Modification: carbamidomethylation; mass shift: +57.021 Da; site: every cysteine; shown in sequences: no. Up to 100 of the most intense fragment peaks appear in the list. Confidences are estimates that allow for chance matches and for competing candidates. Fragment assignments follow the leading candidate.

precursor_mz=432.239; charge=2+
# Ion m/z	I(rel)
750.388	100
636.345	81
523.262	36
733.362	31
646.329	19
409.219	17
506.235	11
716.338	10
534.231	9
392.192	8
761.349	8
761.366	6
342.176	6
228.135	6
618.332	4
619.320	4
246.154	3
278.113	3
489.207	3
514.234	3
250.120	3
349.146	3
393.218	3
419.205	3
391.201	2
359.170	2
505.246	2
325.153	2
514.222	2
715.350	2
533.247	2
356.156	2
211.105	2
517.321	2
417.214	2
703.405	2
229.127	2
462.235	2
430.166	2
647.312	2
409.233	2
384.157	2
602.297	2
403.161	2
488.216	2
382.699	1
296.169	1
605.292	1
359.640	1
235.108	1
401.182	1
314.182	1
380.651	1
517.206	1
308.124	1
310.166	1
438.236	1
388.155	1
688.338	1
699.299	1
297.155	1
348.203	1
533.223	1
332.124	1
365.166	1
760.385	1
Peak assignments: 246.15 is y2 +AR, 409.22 is y3 +Y, 523.26 is y4 +N, 636.35 is y5 +L, 750.39 is y6 +N, 228.14 is b2 +IN, 229.13 is y2-NH3, 392.19 is y3-NH3, 506.24 is y4-NH3, 619.32 is y5-NH3, 310.17 is y5-NH3^2+, 733.36 is y6-NH3, 211.11 is b2-NH3, 438.24 is b4-NH3, 235.11 is internal-YA, 250.12 is internal-NY-CO, 278.11 is internal-NY, 342.18 is internal-NLN, 462.24 is internal-LNYA
Candidate: INLNYAR (0.99)
PTMs: none; Theoretical neutral mass: 862.4661 Da; Cleavages seen: 5 of 6; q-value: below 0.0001; Species: Caulobacter vibrioides

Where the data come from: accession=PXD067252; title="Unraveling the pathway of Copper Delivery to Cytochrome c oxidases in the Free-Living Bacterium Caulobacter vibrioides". Source species: Caulobacter vibrioides NA1000. The sample: strain: NA1000; material: whole cells. Protease: trypsin. Source instrument: timsTOF Pro.